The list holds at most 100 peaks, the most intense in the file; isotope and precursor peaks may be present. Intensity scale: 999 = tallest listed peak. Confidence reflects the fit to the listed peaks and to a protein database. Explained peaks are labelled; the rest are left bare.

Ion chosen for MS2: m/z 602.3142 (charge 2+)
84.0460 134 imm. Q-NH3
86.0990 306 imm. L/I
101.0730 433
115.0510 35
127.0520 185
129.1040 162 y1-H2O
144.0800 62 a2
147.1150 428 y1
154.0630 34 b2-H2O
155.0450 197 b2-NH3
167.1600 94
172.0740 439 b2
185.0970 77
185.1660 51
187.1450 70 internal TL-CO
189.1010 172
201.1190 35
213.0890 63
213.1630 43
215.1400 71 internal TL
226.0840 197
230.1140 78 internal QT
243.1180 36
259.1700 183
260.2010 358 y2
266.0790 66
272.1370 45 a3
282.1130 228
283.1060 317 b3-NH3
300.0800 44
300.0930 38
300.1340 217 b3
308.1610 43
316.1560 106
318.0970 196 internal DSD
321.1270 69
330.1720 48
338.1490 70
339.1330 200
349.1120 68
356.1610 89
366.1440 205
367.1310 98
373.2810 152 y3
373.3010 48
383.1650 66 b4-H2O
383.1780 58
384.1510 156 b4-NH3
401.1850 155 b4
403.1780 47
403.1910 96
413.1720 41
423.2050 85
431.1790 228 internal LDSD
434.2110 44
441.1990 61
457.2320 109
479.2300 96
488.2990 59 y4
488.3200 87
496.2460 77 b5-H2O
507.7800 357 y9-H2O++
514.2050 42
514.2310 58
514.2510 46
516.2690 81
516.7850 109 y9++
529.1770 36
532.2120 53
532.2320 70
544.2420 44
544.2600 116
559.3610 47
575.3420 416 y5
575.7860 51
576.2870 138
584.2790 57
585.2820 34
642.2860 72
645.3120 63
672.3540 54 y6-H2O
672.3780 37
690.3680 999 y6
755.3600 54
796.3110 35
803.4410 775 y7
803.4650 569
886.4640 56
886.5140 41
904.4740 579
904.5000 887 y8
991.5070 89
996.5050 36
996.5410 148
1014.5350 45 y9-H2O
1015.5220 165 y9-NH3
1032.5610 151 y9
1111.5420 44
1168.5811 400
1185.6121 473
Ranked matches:
1. GNQTLDSDILK - firm, 99%
Formula: C50H86N14O20
Precursor error: -0.4 ppm
Explained intensity: 52%
Bonds covered: 9 of 10
Precursor neutral mass: 1202.614 Da

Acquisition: The analysed material came from Streptomyces globisporus. Experimental condition: material: mycelium; setting: rhizosphere isolate of wild medicinal plants; medium: ISP-4 broth; time: 3 days growth; extract: intracellular proteins, tryptic digest. Enzyme: trypsin. Spectra were acquired on TripleTOF 5600.